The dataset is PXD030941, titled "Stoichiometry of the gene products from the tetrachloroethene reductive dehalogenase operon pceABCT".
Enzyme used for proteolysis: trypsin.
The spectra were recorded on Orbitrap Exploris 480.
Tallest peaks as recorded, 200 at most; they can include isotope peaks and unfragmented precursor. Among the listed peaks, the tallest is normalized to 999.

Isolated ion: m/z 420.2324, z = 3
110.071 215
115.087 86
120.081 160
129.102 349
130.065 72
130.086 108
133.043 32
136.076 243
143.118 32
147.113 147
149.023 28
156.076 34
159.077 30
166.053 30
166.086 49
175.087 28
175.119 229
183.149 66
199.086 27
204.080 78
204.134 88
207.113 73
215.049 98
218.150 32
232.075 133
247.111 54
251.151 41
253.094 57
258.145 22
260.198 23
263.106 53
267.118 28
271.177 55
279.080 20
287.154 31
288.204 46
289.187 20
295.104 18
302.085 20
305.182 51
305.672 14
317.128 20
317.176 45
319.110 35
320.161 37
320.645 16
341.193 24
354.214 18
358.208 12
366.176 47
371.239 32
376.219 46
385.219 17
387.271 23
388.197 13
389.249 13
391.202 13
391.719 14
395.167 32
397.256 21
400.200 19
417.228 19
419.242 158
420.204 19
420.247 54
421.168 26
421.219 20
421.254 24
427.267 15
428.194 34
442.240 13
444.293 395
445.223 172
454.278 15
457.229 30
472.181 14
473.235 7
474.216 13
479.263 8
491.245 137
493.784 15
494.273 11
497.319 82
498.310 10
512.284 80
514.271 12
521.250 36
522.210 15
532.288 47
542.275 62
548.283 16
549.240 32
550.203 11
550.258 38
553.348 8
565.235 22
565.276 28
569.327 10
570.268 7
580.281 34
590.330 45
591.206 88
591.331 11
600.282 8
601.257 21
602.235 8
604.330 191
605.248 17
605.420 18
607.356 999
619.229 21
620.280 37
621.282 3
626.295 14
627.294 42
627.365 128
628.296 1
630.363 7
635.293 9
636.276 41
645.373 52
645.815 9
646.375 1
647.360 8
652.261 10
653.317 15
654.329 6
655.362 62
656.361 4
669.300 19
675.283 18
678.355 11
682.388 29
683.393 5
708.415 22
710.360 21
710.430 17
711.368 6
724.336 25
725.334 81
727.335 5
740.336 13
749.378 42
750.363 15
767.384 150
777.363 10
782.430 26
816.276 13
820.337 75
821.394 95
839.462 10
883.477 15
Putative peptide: KVGC(cam)PIIDATGK
Estimated confidence: high, 99%
Chemical formula: C54H95N15O17S; Calculated monoisotopic mass: 1257.6751 Da; Precursor mass error: +0.2 ppm; Explained intensity: 22%; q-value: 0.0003; Residues whose order the peaks leave open: K1-C4
Ion assignments: y(1) (147.113) | y(2) (204.134) | y(3) (305.182) | y(4) (376.219) | y(5) (491.245) | y(6) (604.330) | b(4) (445.223) | b(5) (542.275) | b(6) (655.362) | b(8) (883.477) | b(8)(2+) (442.240) | y(1)-H2O (129.102) | y(1)-NH3 (130.086) | y(4)-H2O (358.208) | y(5)-H2O (473.235) | y(5)-NH3 (474.216) | b(4)-NH3 (428.194) | b(11)-NH3(2+) (548.283) | a(4) (417.228) | a(6) (627.365) | immonium C(cam) (133.043) | b(6) 13C (656.361)